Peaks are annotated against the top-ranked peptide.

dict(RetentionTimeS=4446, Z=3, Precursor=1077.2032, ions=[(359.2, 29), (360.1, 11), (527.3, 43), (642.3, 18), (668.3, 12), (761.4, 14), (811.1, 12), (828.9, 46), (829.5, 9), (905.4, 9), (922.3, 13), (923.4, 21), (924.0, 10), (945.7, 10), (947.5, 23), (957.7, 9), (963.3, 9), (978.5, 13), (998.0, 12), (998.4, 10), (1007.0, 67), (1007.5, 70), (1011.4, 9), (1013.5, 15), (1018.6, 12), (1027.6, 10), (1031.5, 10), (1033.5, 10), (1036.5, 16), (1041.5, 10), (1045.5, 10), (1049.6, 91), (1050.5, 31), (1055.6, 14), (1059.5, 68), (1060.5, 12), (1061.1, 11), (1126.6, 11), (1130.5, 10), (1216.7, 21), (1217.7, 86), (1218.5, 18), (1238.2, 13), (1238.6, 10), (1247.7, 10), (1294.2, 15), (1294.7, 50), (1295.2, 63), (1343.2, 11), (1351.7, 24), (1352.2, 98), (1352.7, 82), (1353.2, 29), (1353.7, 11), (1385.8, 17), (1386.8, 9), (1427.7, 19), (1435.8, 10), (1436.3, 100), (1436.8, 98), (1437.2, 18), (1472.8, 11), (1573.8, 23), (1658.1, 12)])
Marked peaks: 359.2 -> y3 +PEN, 527.3 -> y5 +PA, 642.3 -> y6 +D, 828.9 -> y12(2+), 923.4 -> y14(2+) +ST, 1007.0 -> y16(2+) +PA, 1126.6 -> y19(2+) +APA, 978.5 -> b7, 1049.6 -> b8 +A, 1217.7 -> b10 +PA, 1385.8 -> b12 +PA, 1472.8 -> b13 +S, 1573.8 -> b14 +T, 1238.2 -> b19(2+), 1294.7 -> b20(2+) +L, 1352.2 -> b21(2+) +D, 1436.3 -> b23(2+) +PA, 1031.5 -> b8-H2O, 1343.2 -> b21-H2O(2+), 1050.5 -> b8 M+1, 1218.5 -> b10 M+1, 1386.8 -> b12 M+1
Top candidate: [TMTpro]-SLN[Deamidated]GGDEAPAPASTPQEDK[TMTpro]LDPAPEN (confidence 80%); alternatively something else (confidence 20%)

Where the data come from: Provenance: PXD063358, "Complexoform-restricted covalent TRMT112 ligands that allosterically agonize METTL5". Organism of origin: Homo sapiens. Sample details: strain: Ramos; material: cells; extract: streptavidin enrichment of probe-labelled proteins (protein-directed ABPP); method: TMT multiplex, MS3, Orbitrap; multiplexed conditions: DMSO or competitors FWG-1A, FWG-1B, FWG-2A, FWG-2B (50 µM, 3 h) followed by alkyne probes FWG-3A, FWG-3B, FWG-4A, FWG-4B (10 µM, 1 h); fraction: 03. Protein cleavage by trypsin. Fragmentation used: CID. Expect fragment mass errors of up to 0.5 m/z.